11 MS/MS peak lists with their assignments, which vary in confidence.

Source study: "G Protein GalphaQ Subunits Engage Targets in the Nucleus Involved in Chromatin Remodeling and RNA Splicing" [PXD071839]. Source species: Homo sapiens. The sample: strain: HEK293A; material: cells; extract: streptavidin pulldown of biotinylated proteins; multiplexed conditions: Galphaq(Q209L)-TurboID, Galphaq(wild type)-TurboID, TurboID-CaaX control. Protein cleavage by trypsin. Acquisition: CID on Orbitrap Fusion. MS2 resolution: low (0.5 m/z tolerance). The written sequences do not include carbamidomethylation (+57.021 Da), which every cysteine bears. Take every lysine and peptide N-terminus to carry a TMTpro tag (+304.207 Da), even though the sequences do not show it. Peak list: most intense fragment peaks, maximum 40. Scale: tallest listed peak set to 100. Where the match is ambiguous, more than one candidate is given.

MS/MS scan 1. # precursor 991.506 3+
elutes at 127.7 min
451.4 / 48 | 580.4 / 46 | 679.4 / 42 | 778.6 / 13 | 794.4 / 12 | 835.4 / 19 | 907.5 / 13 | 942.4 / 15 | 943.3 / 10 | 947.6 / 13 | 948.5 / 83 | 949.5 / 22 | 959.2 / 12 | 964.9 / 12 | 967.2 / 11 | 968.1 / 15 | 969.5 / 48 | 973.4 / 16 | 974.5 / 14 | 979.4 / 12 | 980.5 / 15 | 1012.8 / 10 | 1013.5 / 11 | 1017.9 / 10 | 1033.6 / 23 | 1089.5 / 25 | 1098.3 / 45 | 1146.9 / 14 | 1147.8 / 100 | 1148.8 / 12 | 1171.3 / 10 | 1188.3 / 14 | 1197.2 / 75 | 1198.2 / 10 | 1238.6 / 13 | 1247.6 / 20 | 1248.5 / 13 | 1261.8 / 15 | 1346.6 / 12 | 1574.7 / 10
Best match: EQN[+0.9840]SALPTSSQDEELMEVVEK - 0.60; alternatively EQ[+0.9840]NSALPTSSQDEELMEVVEK - 0.25; alternatively EQNSALPTSSQ[+0.9840]DEELMEVVEK - 0.05
The doubt is over which residue is modified.
Assigned peaks for the leading candidate: 451.4 y1, 580.4 y2, 679.4 y3, 778.6 y4, 835.4 b5, 907.5 y5, 948.5 b6, 949.5 b6 M+1, 959.2 b15-H2O 2+, 964.9 y14 2+, 968.1 b15 2+, 1013.5 y15 2+, 1033.6 b16 2+, 1089.5 b17-H2O 2+ or b17-NH3 2+, 1098.3 b17 2+, 1147.8 b18 2+, 1188.3 b19-H2O 2+, 1197.2 b19 2+, 1261.8 b20 2+

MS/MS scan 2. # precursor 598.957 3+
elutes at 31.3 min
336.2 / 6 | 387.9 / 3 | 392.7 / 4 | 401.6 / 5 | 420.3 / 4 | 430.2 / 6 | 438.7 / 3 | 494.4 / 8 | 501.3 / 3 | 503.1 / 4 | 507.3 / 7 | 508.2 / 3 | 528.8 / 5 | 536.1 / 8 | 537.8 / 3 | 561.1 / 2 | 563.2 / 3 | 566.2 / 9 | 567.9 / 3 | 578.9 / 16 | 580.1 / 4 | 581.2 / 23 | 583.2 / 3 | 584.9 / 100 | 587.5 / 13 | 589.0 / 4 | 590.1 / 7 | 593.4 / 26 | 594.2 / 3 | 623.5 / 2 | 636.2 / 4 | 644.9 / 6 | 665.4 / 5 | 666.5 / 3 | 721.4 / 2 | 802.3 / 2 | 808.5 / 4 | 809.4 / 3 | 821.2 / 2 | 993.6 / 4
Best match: SDASHGQSGSR[+0.9840]SASR - 0.85
Formula: C63[13C]7H116N24[15N]2O29
Matched intensity: 25%
Assigned peaks: 420.3 y4, 494.4 b7 2+, 507.3 b2, 508.2 b2 M+1, 537.8 b8 2+, 566.2 y11 2+ or b9 2+, 593.4 parent-H2O 3+, 644.9 y13 2+, 665.4 b4, 666.5 b4 M+1, 721.4 y7, 808.5 y8, 993.6 y10

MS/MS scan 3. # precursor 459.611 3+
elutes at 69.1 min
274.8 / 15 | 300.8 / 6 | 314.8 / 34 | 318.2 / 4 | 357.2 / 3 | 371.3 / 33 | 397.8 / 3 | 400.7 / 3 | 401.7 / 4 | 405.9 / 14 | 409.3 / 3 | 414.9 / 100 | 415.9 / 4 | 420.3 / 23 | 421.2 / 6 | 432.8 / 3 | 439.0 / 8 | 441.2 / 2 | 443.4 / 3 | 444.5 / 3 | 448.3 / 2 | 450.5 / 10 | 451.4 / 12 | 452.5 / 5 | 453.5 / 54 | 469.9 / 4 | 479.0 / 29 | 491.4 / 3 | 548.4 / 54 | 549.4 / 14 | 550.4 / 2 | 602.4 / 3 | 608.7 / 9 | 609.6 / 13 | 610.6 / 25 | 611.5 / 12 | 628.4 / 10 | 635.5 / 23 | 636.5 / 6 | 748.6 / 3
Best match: DAHLSPK picked at isotope +1 - 0.99
Formula: C49[13C]14H104N12[15N]4O17
Matched intensity: 78%
Assigned peaks: 274.8 y2 2+, 314.8 b3 2+, 318.2 y3 2+, 371.3 b4 2+, 405.9 b5-H2O 2+, 414.9 b5 2+, 420.3 b1, 421.2 b1 M+1, 443.4 y5 2+, 451.4 y1, 452.5 y1 M+1, 453.5 parent-H2O 3+, 479.0 y6 2+, 491.4 b2, 548.4 y2, 549.4 y2 M+1, 628.4 b3, 635.5 y3, 636.5 y3 M+1, 748.6 y4

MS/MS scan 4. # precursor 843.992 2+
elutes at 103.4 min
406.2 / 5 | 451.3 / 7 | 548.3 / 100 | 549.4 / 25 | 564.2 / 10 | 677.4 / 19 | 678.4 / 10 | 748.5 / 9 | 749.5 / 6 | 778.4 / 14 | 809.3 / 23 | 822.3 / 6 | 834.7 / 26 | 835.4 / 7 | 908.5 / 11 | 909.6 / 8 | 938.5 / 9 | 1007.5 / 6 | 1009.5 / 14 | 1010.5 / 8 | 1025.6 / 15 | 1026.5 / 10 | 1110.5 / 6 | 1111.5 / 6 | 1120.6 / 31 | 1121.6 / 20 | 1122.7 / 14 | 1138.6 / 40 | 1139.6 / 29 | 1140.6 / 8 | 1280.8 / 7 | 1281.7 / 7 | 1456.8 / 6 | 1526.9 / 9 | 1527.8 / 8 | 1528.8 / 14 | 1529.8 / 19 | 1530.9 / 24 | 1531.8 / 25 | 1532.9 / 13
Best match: TSALTCSLPK picked at isotope +1 - 0.99
Formula: C61[13C]14H130N14[15N]4O22S
Matched intensity: 72%
Assigned peaks: 406.2 b1, 451.3 y1, 548.3 y2, 549.4 y2 M+1, 564.2 b3, 677.4 b4, 678.4 b4 M+1, 748.5 y4, 778.4 b5, 834.7 parent-H2O 2+, 908.5 y5, 909.6 y5 M+1, 938.5 b6, 1007.5 b7-H2O, 1009.5 y6, 1010.5 y6 M+1, 1025.6 b7, 1026.5 b7 M+1, 1110.5 a8, 1120.6 b8-H2O, 1121.6 b8-H2O M+1, 1122.7 y7, 1138.6 b8, 1139.6 b8 M+1, 1280.8 y9

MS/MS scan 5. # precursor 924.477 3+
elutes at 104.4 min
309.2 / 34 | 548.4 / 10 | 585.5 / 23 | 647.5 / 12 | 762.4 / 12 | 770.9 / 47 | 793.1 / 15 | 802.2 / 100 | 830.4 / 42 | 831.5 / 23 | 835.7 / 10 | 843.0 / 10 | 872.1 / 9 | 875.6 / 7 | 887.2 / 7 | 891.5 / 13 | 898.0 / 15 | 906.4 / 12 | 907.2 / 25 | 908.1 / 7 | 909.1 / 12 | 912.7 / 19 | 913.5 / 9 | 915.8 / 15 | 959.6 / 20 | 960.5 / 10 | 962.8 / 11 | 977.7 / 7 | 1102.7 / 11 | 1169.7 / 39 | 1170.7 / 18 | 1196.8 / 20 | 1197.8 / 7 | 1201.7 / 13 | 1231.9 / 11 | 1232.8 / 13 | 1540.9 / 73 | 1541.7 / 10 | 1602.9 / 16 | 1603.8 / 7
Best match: DGAVN[+0.9840]GPSVVGDQTPIEPQTSIER - 0.85
Formula: C111[13C]7H192N30[15N]2O44
Matched intensity: 56%
Assigned peaks: 548.4 b3, 585.5 y10 2+, 647.5 b4, 762.4 b5, 793.1 b14-H2O 2+, 802.2 b14 2+, 830.4 y7, 831.5 y7 M+1, 835.7 y15 2+, 898.0 b16-H2O 2+, 907.2 b16 2+, 959.6 y8, 960.5 y8 M+1, 962.8 b17-H2O 2+, 1102.7 b9, 1169.7 y10, 1170.7 y10 M+1, 1201.7 b10, 1602.9 b14, 1603.8 b14 M+1

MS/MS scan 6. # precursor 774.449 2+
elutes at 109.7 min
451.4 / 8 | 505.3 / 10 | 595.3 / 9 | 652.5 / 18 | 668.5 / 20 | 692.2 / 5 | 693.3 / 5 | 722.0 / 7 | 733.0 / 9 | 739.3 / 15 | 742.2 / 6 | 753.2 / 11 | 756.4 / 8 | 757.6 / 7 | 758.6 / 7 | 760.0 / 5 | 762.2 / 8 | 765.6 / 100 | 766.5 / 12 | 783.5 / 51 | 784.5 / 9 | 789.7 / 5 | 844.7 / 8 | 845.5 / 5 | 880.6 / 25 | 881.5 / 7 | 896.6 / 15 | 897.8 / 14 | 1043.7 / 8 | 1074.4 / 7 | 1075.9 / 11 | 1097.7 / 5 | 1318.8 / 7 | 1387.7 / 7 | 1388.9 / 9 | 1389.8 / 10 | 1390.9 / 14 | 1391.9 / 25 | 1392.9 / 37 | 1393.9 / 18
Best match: SLYN[+0.9840]LGGSK - 0.99
Formula: C57[13C]14H116N12[15N]4O21
Matched intensity: 33%
Assigned peaks: 451.4 y1, 505.3 b2, 595.3 y3, 652.5 y4, 668.5 b3, 783.5 b4, 784.5 b4 M+1, 880.6 y6, 881.5 y6 M+1, 896.6 b5, 1043.7 y7, 1097.7 b8

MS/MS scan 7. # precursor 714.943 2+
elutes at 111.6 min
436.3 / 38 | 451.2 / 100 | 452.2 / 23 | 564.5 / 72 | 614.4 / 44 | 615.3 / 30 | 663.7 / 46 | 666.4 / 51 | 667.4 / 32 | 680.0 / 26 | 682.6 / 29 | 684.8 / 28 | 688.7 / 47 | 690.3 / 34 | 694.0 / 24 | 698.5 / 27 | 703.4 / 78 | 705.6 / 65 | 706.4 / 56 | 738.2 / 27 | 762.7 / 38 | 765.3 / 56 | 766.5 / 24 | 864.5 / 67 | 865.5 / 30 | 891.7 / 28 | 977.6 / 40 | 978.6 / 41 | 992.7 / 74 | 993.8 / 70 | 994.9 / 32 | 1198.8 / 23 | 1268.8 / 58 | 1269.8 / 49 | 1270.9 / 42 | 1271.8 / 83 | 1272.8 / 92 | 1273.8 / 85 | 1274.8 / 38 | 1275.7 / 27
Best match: MTEVVLK picked at isotope +1 - 0.99
Formula: C52[13C]14H116N10[15N]4O17S
Matched intensity: 33%
Assigned peaks: 436.3 b1, 451.2 y1, 452.2 y1 M+1, 564.5 y2, 666.4 b3, 705.6 parent-H2O 2+, 762.7 y4, 864.5 b5, 865.5 b5 M+1, 891.7 y5, 977.6 b6, 992.7 y6

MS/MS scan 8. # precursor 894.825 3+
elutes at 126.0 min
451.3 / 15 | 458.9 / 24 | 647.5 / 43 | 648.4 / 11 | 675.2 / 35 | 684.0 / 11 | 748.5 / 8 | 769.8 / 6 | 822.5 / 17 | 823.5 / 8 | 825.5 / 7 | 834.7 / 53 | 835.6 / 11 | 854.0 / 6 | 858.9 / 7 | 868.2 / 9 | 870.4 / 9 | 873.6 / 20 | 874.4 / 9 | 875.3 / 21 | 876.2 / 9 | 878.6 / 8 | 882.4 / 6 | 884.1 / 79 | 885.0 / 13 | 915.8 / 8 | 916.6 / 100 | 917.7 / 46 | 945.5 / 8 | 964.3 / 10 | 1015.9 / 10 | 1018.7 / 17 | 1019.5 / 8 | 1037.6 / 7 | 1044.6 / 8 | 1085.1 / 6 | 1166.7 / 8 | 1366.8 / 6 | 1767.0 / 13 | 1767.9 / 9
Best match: SLMSVSGAETVN[+0.9840]GEVPATPVK - 0.95
Formula: C104[13C]14H198N24[15N]4O39S
Matched intensity: 76%
Assigned peaks: 451.3 y1, 458.9 y6 2+, 647.5 y3, 648.4 y3 M+1, 675.2 b11-H2O 2+, 684.0 b11 2+, 748.5 y4, 769.8 b13 2+, 822.5 b5, 825.5 b14-H2O 2+, 834.7 b14 2+, 858.9 y14 2+, 878.6 y15-H2O 2+, 884.1 b15 2+, 916.6 y6, 917.7 y6 M+1, 1015.9 y7 or y18-NH3 2+, 1018.7 b18 2+, 1037.6 b8, 1166.7 b9, 1366.8 b11, 1767.0 b15, 1767.9 b15 M+1

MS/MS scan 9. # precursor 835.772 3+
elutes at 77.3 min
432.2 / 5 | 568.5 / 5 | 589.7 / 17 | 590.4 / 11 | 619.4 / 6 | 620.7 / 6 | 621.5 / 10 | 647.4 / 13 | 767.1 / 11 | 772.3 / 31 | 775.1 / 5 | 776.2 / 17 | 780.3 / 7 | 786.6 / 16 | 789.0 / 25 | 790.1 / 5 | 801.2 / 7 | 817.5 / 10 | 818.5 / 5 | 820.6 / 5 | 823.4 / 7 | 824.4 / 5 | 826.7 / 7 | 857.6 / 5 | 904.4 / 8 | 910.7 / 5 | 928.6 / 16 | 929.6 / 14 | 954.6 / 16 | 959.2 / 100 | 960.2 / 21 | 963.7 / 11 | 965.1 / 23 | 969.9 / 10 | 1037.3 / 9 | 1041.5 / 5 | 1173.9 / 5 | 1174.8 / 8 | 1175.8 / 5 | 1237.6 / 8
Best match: EGGVPLAPNQPVHGTQADQER picked at isotope +1 - 0.90
Formula: C100[13C]7H171N31[15N]2O36
Matched intensity: 22%
Assigned peaks: 432.2 y3, 647.4 b4, 789.0 y14 2+, 801.2 b13 2+, 820.6 b14-H2O 2+, 857.6 b6, 904.4 y8, 910.7 b7-H2O, 928.6 b7, 1037.3 b18 2+, 1041.5 y9, 1237.6 y11

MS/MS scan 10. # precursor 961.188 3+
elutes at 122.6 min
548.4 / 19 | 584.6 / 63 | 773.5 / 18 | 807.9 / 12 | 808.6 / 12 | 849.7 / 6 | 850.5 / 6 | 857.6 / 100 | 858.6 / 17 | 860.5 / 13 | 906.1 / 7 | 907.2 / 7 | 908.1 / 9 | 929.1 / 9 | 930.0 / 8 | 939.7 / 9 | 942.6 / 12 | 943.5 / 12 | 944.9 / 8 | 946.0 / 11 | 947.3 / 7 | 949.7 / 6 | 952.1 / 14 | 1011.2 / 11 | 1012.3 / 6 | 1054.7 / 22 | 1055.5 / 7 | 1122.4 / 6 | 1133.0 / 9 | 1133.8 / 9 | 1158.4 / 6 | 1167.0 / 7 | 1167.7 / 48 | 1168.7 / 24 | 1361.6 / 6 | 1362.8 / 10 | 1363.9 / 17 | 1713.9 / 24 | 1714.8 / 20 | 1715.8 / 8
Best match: MESMNRPYTSLVPPLSPQPK picked at isotope +1 - 0.90
Formula: C116[13C]14H212N28[15N]4O36S2
Matched intensity: 63%
Assigned peaks: 548.4 y2, 584.6 y8 2+, 773.5 y4, 807.9 b11 2+, 857.6 b12 2+, 860.5 y5, 1011.2 b15 2+, 1054.7 b16 2+, 1167.0 b18 2+, 1167.7 y8, 1168.7 y8 M+1, 1362.8 y10-NH3, 1713.9 b12, 1714.8 b12 M+1

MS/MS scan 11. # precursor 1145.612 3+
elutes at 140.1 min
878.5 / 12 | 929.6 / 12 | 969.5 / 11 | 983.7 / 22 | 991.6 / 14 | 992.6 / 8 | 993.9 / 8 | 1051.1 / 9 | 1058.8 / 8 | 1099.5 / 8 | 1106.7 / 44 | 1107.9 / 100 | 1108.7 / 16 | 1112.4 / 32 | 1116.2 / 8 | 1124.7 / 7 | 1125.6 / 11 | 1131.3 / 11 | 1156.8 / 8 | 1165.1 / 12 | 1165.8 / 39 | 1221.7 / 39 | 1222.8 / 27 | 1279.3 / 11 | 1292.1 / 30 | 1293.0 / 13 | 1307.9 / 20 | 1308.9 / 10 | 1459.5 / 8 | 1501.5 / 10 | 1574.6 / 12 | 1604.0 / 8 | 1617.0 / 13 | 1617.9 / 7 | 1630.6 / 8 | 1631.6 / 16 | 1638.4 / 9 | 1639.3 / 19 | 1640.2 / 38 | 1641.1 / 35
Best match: ELTTEIDN[+0.9840]NIEQISSYKSEITELR - 0.85; alternatively ELTTEIDNN[+0.9840]IEQISSYKSEITELR - 0.05
The doubt is over which residue is modified.
Formula: C136[13C]14H246N32[15N]4O54
Matched intensity: 44%
Assigned peaks for the leading candidate: 878.5 b5, 929.6 y13 2+, 991.6 b6, 992.6 b6 M+1, 993.9 y14 2+, 1051.1 y15 2+, 1106.7 b7, 1107.9 y16 2+, 1165.1 y17 2+, 1221.7 b8, 1279.3 y19 2+, 1459.5 b20 2+, 1501.5 y23 2+, 1574.6 b22 2+, 1617.0 y11, 1617.9 y11 M+1